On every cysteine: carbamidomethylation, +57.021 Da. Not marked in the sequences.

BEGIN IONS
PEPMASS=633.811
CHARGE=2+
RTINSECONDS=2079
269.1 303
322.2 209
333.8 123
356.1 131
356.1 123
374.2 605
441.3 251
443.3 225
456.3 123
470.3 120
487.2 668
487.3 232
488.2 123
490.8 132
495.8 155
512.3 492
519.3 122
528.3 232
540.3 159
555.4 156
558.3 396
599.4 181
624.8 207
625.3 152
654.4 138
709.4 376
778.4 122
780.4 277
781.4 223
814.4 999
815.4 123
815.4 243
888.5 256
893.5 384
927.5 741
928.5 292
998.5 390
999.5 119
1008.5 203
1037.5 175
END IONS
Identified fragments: 269.1 (y2), 322.2 (y3-H2O), 356.1 (b3-H2O), 374.2 (b3), 487.2 (b4), 540.3 (b5-H2O), 558.3 (b5), 624.8 (parent-H2O(2+)), 709.4 (y6), 780.4 (y7), 814.4 (b7), 815.4 (b7 isotope), 893.5 (y8), 927.5 (b8), 928.5 (b8 isotope), 998.5 (b9), 999.5 (b9 isotope), 1008.5 (y9)
First choice: [+42.0106]-SEDLAKQLASY (firm)
Theoretical neutral mass: 1265.6139 Da
Intensity explained: 62%
Bonds covered: 7 of 10
From protein: Survival of motor neuron-related-splicing factor 30 (SMNDC1, O75940)
Position in protein: 2-12
Organism: Homo sapiens
Precursor neutral mass: 1265.607 Da

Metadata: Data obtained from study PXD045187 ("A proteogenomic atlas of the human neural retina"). The material is from Homo sapiens. Sample conditions: material: neural retina; clinical group: healthy (no visual impairment). Peptides were generated by digestion with chymotrypsin. The instrument in this experiment was timsTOF Pro 2. The fragment scans are low resolution (about ±0.5 m/z).